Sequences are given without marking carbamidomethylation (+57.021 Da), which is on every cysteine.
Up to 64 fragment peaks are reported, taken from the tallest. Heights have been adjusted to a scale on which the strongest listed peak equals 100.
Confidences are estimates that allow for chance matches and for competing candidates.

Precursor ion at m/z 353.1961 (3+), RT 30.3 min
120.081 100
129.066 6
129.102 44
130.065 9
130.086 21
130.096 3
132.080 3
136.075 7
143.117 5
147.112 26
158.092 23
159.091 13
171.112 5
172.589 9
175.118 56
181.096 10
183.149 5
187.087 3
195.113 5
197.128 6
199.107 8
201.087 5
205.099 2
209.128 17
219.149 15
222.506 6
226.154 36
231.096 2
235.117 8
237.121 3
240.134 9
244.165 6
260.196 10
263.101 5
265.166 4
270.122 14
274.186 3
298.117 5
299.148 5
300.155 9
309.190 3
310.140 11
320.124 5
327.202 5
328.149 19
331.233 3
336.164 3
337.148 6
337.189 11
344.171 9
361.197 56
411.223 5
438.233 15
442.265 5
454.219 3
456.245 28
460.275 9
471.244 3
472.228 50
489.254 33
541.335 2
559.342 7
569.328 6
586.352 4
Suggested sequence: KPTEIQWR, firm
Mods: none; Monoisotopic mass: 1056.5716 Da; Error: -4.9 ppm; Matched intensity: 50%; Bonds covered: 6 of 7; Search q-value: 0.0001; Protein's organism: Mus musculus
Marked peaks:
120.081 100 ?
129.066 6 ?
129.102 44 ?
130.065 9 ?
130.086 21 ?
130.096 3 ?
132.080 3 ?
136.075 7 ?
143.117 5 ?
147.112 26 ?
158.092 23 y1-NH3+
159.091 13 imm W
171.112 5 PT-CO internal
172.589 9 y2-NH3++
175.118 56 y1+
181.096 10 PT-H2O internal
183.149 5 ?
187.087 3 ?
195.113 5 ?
197.128 6 ?
199.107 8 PT internal
201.087 5 ?
205.099 2 ?
209.128 17 b2-NH3+
219.149 15 ?
222.506 6 ?
226.154 36 b2+
231.096 2 TE internal
235.117 8 ?
237.121 3 ?
240.134 9 ?
244.165 6 ?
260.196 10 ?
263.101 5 ?
265.166 4 ?
270.122 14 ?
274.186 3 ?
298.117 5 ?
299.148 5 ?
300.155 9 ?
309.190 3 b3-H2O+
310.140 11 PTE-H2O internal
320.124 5 ?
327.202 5 b3+
328.149 19 PTE internal
331.233 3 ?
336.164 3 ?
337.148 6 ?
337.189 11 ?
344.171 9 y2-NH3+
361.197 56 y2+
411.223 5 ?
438.233 15 b4-H2O+
442.265 5 ?
454.219 3 ?
456.245 28 b4+
460.275 9 ?
471.244 3 y3-H2O+
472.228 50 y3-NH3+
489.254 33 y3+
541.335 2 a5+
559.342 7 ?
569.328 6 b5+
586.352 4 ?

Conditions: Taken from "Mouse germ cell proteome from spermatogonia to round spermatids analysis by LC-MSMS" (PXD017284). The sample comes from Mus musculus. Recorded for this sample: material: male germ cells; fraction: fraction 3. Digestion protease: trypsin. The peptide ions were fragmented by HCD; the mass spectrometer was Q Exactive HF.